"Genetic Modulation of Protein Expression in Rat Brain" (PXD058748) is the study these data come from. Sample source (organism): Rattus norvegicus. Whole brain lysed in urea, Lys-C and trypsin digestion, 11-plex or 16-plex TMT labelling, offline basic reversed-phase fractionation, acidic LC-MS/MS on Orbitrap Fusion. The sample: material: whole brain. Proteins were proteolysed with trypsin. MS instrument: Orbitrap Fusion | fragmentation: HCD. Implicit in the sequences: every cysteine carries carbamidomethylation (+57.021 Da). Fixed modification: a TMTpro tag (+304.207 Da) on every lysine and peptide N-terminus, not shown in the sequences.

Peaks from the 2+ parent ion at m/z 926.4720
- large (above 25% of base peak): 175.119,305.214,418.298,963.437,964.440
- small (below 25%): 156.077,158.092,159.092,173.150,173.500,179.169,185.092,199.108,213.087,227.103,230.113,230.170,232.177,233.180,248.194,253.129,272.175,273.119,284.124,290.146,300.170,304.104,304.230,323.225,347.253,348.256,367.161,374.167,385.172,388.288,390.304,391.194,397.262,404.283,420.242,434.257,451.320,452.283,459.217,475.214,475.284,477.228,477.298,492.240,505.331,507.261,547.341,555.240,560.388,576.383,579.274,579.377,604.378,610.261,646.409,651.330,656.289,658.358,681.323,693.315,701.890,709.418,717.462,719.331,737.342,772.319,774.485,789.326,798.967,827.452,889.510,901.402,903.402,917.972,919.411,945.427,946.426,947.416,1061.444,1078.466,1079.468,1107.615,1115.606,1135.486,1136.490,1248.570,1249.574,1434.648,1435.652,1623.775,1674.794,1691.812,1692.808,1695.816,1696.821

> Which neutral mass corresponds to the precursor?
The calculation (m/z − 1.00728) × 2 returns 1850.929 Da.

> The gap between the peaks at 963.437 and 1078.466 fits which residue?
It works out to 115.029, which fits aspartate (D) (residue mass 115.027).

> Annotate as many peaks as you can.
175.12 is y1 +R; 290.15 is y2 +D; 391.19 is y3 +T; 492.24 is y4 +T; 579.27 is y5 +S; 737.34 is y7 +GT; 963.44 is y9 +PE; 1078.47 is y10 +D; 1135.49 is y11 +G; 1248.57 is y12 +L; 1434.65 is y13 +W; 418.30 is b1 +L; 604.38 is b2 +W; 717.46 is b3 +L; 774.49 is b4 +G; 889.51 is b5 +D; 1115.61 is b7 +PE; 158.09 is y1-NH3; 273.12 is y2-NH3; 374.17 is y3-NH3; 475.21 is y4-NH3; 719.33 is y7-H2O; 945.43 is y9-H2O; 1061.44 is y10-NH3; 390.30 is a1; 576.38 is a2; 185.09 is int DP-CO; 199.11 is int PE-CO; 213.09 is int DP; 227.10 is int PE; 272.18 is int WL-CO; 284.12 is int PEG; 300.17 is int WL; 385.17 is int PEGT; 159.09 is immonium W; 305.21 is tag ion; 964.44 is y9 iso1; 1079.47 is y10 iso1

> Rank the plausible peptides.
1. LWLGDPEGTSTTDR, probability 99%

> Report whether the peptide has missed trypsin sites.
No, none.

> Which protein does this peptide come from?
Peroxisomal targeting signal 1 receptor (Pex5, Q2M2R8), residues 170 to 183.

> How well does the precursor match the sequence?
Using the theoretical m/z of 926.4740, one obtains an error of -2.2 ppm.